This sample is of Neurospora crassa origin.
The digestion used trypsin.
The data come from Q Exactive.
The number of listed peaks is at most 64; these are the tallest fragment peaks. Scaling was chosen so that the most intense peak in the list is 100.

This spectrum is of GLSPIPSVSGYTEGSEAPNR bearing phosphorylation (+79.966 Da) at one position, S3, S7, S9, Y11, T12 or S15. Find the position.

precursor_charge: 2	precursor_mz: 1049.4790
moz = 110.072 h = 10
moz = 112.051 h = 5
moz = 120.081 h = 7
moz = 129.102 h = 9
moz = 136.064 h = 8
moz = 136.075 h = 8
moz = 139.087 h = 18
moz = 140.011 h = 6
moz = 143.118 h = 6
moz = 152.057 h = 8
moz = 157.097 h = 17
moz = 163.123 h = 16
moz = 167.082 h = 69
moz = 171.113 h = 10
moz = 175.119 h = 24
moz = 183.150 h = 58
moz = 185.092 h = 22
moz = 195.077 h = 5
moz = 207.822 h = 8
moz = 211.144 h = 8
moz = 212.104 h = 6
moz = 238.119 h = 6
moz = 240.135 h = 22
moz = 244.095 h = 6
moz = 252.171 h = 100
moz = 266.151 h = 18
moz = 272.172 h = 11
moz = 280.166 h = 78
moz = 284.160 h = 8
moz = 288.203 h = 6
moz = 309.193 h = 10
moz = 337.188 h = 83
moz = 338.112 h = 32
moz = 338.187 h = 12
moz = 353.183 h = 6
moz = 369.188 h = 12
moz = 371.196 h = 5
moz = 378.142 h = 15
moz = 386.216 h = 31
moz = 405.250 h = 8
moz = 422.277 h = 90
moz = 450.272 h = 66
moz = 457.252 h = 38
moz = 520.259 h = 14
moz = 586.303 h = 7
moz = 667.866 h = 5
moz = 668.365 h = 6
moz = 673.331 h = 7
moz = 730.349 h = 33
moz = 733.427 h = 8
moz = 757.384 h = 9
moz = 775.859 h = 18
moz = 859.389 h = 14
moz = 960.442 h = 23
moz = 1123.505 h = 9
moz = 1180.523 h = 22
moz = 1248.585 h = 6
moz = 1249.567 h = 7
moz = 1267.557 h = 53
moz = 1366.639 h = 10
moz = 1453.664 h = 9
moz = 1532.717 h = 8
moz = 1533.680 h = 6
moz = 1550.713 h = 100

Looking at b3 at 338.112, y15^2 at 775.859 and y15 at 1550.713, the match is with S3, not with S7. The signal assigned to b3 at 338.112, y12 at 1267.557 and y15 at 1550.713 is compatible with S3 and not with S9. What is seen for b3 at 338.112, y12 at 1267.557 and y15 at 1550.713 fits S3 and does not fit Y11. The residue carrying it is S3: GLS[Phospho]PIPSVSGYTEGSEAPNR.

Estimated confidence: 99%
Fragment matches: 136.075 = Y immonium, 143.118 = a2, 157.097 = internal PS-CO, 167.082 = internal PS-H2O, 171.113 = b2, 175.119 = y1, 183.150 = internal PI-CO, 185.092 = internal PS, 211.144 = internal PI, 212.104 = internal PN, 240.135 = b3-H3PO4, 266.151 = internal PSV-H2O, 284.160 = internal PSV, 337.188 = b4-H3PO4, 338.112 = b3, 369.188 = y3-NH3, 371.196 = internal PSVS, 378.142 = internal LS[Phospho]P, 386.216 = y3, 450.272 = b5-H3PO4, 457.252 = y4, 673.331 = y6, 730.349 = y7, 733.427 = b8-H3PO4, 775.859 = y15^2, 859.389 = y8, 960.442 = y9, 1123.505 = y10, 1180.523 = y11, 1267.557 = y12, 1366.639 = y13, 1453.664 = y14, 1532.717 = y15-H2O, 1533.680 = y15-NH3, 1550.713 = y15